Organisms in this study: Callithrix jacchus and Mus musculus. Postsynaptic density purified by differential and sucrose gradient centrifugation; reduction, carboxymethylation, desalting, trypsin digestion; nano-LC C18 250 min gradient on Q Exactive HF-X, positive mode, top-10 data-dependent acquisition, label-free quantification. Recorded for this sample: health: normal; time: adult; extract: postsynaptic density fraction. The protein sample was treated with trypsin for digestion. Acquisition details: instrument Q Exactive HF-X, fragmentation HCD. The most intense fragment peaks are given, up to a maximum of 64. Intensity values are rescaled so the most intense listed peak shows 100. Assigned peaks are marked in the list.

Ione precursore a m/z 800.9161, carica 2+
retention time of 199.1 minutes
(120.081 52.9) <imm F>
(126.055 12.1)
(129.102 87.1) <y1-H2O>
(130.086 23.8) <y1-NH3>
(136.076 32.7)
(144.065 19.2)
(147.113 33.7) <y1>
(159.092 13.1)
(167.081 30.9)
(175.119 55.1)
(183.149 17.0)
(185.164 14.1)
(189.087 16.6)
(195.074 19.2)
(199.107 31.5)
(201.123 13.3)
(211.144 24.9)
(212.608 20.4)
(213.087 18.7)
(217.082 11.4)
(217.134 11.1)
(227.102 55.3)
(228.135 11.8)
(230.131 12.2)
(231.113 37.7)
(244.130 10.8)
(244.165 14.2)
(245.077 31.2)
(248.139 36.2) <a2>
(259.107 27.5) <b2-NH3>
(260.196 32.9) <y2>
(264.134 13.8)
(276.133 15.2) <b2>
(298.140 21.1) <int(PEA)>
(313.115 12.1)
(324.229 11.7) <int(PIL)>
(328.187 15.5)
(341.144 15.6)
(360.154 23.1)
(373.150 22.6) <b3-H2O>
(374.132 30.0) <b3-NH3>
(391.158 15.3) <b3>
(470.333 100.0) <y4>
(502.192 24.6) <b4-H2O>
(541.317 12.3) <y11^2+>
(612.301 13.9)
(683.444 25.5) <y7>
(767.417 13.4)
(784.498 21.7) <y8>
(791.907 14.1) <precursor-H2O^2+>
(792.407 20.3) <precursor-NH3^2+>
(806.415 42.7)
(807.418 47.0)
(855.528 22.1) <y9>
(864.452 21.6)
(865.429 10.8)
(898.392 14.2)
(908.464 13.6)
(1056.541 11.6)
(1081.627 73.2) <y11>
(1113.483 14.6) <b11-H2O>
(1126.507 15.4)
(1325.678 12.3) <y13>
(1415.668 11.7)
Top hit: QFDEPEATGGVPILK
Confidence in the match: very strong, 99%
Modifications: none
Explained intensity: 47%
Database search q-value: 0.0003
Peptide ends: one end was not made by the enzyme